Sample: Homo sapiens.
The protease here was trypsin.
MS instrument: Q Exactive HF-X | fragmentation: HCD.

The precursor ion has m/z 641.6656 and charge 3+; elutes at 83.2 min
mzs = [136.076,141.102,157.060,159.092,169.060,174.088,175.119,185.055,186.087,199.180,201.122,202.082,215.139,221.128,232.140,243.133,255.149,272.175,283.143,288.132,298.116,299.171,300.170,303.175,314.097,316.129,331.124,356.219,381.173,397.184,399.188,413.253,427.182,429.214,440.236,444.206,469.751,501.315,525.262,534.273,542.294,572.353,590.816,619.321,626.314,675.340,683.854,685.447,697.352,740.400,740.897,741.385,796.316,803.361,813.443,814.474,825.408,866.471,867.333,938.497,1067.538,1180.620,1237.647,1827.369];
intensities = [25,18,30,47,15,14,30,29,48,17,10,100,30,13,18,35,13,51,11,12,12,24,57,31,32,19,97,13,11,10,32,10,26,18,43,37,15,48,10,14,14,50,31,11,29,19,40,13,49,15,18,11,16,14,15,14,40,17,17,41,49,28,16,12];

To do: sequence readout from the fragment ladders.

The precursor has m/z 641.6656 and charge 3+, which gives a neutral mass of 1921.975 Da.

y ladder as read from the C-terminus, with water plus a proton (19.018) as the base:
y1 175.119: +156.101 = R
y2 232.140: +57.021 = G
y3 303.175: +71.035 = A
y4 440.236: +137.061 = H
y5 626.314: +186.078 = W
y6 697.352: +71.038 = A
y7 825.408: +128.056 = Q
y8 938.497: +113.089 = L/I
y9 1067.538: +129.041 = E
y10 1180.620: +113.082 = L/I
Taking the last y ion from MH+ leaves 742.36 = a gap of unknown composition

With a proton (1.007) as the starting point, the b ladder from the N-terminus reads:
b2 202.082: +201.075 = a mass that would fit N + S
b3 331.124: +129.042 = E
b4 444.206: +113.082 = L/I

b 444.206 plus y 1180.620 differs from the neutral mass plus two protons by 299.16 = a mass that would fit L/I + W

These steps get as far as (201.075 Da)EL(299.16 Da)LELQAWHAGR, leaving the gaps open. Mass does not tell L from I, so L stands for either.

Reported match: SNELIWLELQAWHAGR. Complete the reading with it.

SN accounts for the 201.075 gap (calc. 201.075).
IW accounts for the 299.16 gap (calc. 299.163).
Calculated mass 1921.980 Da; observed 1921.975 Da.

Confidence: 99%
Ion assignments:
- immonium W, 159.092
- a2, 174.088
- y1, 175.119
- b2-NH3, 185.055
- b2, 202.082
- int(EL-CO), 215.139
- y2, 232.140
- int(EL), 243.133
- int(IW-CO), 272.175
- int(IW), 300.170
- y3, 303.175
- b3-NH3, 314.097
- b3, 331.124
- int(ELI), 356.219
- int(LIW), 413.253
- b4-NH3, 427.182
- int(WLE), 429.214
- y4, 440.236
- b4, 444.206
- y8²⁺, 469.751
- y9-H2O²⁺, 525.262
- y9²⁺, 534.273
- int(ELIW), 542.294
- y10²⁺, 590.816
- y5, 626.314
- y11-NH3²⁺, 675.340
- y11²⁺, 683.854
- y6, 697.352
- y12²⁺, 740.400
- y12²⁺ M+1, 740.897
- y7, 825.408
- y8, 938.497
- y9, 1067.538
- y10, 1180.620